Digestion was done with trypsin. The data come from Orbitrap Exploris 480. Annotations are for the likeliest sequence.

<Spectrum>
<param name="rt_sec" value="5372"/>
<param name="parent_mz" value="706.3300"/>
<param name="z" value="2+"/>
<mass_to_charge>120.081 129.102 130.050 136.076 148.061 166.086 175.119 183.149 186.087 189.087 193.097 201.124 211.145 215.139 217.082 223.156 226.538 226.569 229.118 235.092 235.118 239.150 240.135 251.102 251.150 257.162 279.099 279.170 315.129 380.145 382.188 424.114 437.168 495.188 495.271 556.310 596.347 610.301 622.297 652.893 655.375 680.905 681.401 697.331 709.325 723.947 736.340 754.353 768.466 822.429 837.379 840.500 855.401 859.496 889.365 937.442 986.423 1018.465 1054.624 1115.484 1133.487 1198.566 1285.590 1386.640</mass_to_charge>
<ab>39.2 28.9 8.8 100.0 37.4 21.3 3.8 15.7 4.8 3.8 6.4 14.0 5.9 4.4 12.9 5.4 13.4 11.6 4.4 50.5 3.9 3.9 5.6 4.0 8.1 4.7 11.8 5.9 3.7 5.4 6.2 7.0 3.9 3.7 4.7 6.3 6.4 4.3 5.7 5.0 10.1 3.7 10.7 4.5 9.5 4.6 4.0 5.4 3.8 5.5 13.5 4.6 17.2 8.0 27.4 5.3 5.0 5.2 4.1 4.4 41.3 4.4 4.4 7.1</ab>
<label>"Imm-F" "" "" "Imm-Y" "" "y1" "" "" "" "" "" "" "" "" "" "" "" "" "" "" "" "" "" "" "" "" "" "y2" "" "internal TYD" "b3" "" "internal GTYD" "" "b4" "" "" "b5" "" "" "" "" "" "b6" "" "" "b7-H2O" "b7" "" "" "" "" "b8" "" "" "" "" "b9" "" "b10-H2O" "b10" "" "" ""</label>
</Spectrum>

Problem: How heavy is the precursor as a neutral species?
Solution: Neutral mass = 2 × (m/z − 1.00728) = 1410.645 Da.

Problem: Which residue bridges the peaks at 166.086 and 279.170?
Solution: Taking the difference yields 113.084, in agreement with leucine or isoleucine (L/I), residue mass 113.084.

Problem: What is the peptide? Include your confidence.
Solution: FPHIDSGTYDIF
Reliability: 0.99

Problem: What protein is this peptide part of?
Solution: Fervidolysin (fls, Q93LQ6), residues 518 to 529.

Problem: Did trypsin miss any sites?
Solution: Count: 0.

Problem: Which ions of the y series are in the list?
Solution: y1 and y2.

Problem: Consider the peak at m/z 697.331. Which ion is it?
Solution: The identity of the m/z 697.331 peak is b6: the first 6 residues (FPHIDS), charge 1+.